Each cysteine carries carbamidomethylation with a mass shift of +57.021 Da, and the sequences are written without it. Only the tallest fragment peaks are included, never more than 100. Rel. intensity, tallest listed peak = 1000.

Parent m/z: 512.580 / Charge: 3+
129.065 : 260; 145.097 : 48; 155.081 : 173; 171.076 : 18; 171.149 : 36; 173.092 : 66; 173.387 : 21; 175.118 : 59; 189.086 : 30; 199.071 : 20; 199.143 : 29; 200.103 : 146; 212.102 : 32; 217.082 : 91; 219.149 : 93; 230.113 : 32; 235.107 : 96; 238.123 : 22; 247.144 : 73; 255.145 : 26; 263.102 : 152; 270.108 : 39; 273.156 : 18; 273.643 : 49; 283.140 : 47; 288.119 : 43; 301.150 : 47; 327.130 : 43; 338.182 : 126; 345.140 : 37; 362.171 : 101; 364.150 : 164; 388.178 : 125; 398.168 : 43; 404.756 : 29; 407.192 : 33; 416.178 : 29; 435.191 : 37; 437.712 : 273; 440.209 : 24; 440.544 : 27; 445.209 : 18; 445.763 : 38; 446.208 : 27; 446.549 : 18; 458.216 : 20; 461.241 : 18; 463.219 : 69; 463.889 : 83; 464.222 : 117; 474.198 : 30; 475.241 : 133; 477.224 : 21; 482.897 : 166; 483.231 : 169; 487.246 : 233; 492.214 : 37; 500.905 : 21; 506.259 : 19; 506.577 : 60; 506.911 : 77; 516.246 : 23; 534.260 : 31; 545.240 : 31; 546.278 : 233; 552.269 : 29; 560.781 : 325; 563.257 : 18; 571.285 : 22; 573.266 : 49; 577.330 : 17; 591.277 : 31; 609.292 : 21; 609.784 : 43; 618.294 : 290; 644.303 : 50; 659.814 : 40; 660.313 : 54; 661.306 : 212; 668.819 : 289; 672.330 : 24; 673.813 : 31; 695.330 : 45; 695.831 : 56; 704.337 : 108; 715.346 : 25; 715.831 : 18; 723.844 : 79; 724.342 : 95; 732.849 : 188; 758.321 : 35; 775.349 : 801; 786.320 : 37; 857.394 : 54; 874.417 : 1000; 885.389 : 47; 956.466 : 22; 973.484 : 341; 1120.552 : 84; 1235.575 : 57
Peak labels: 175.118 [y1 +R], 338.182 [y2 +Y], 475.241 [y3 +H], 238.123 [y3^2], 546.278 [y4 +A], 273.643 [y4^2], 661.306 [y5 +D], 775.349 [y6 +N], 388.178 [y6^2], 874.417 [y7 +V], 437.712 [y7^2], 973.484 [y8 +V], 487.246 [y8^2], 1120.552 [y9 +F], 560.781 [y9^2], 1235.575 [y10 +D], 618.294 [y10^2], 668.819 [y11^2 +T], 704.337 [y12^2 +A], 732.849 [y13^2 +G], 129.065 [b2 +AG], 200.103 [b3 +A], 301.150 [b4 +T], 416.178 [b5 +D], 458.216 [y3-17], 758.321 [y6-17], 857.394 [y7-17], 956.466 [y8-17], 552.269 [y9-17^2], 609.292 [y10-18^2], 609.784 [y10-17^2], 659.814 [y11-18^2], 695.330 [y12-18^2], 723.844 [y13-18^2], 283.140 [b4-18], 398.168 [b5-18], 545.240 [b6-18], 644.303 [b7-18], 273.156 [a4], 506.577 [p-18^3], 145.097 [internal AT-28], 155.081 [internal AT-18], 171.149 [internal VV-28], 173.092 [internal AT], 189.086 [internal TD-28], 199.071 [internal TD-18], 199.143 [internal VV], 212.102 [internal GAT-18], 217.082 [internal TD], 219.149 [internal FV-28], 230.113 [internal GAT], 235.107 [internal DF-28], 247.144 [internal FV], 263.102 [internal DF], 270.108 [internal ATD-18], 288.119 [internal ATD], 345.140 [internal GATD], 362.171 [internal DFV], 364.150 [internal TDF], 461.241 [internal DFVV], 463.219 [internal TDFV], 506.911 [p-18^3+i], 660.313 [y11-18^2+i], 695.831 [y12-18^2+i], 724.342 [y13-18^2+i]
What it could be:
1. AGATDFVVNDAHYR (firm)
Modifications: none; Chemical formula: C67H98N20O22; Calculated monoisotopic mass: 1534.7165 Da; Matched intensity: 85%; Observed mass: 1534.718 Da; Order taken from the database: none

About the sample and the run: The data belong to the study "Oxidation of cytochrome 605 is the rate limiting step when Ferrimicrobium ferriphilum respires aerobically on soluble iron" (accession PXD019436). Sample organism: Ferrimicrobium acidiphilum DSM 19497. Cells lysed in 1% SDS with sonication, reduced with TCEP, alkylated with iodoacetamide, chloroform-methanol precipitated, trypsin digested, SepPak cleaned, basic reverse phase fractionated into 12 fractions; nano C18 LC on Orbitrap Fusion, DDA HCD. Sample details: run type: fraction series; strain: DSM 19497; material: cells; fraction: basic reverse phase fraction 06. The digestion used trypsin. The measurements used Orbitrap Fusion as the mass spectrometer and HCD for fragmentation.